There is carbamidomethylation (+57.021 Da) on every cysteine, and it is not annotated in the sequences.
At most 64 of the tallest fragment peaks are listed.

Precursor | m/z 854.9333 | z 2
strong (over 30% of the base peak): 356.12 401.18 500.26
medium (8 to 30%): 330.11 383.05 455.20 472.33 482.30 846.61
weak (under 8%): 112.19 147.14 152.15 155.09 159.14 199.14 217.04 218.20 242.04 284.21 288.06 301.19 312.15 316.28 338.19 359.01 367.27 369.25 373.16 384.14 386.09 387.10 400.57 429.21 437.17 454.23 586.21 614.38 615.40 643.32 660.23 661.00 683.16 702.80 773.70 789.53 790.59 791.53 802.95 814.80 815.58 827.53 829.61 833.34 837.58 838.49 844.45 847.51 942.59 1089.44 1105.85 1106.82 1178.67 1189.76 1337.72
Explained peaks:
- y1 +K, 147.14
- y6, 614.38
- y8 +SK, 829.61
- y9 +L, 942.59
- y5-17, 500.26
- b6-18, 586.21
- a2, 159.14
- y6 13C, 615.40
Best match: EGGCEAYLSKPISVAK
Assignment confidence: very likely
PTMs: only the fixed ones | Theoretical neutral mass: 1707.8502 Da | Precursor mass error: +1.1 ppm | Bond coverage: 4 of 15 | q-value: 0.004 | Organism: Methylorubrum extorquens

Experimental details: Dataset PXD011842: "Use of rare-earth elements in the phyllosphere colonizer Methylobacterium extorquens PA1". The analysed material came from Methylorubrum extorquens PA1. Sample conditions: strain: PA1; material: bacterial cells. The sample was digested using trypsin. Instrument: Orbitrap Fusion (fragmentation by HCD). MS2 resolution: low (0.5 m/z tolerance).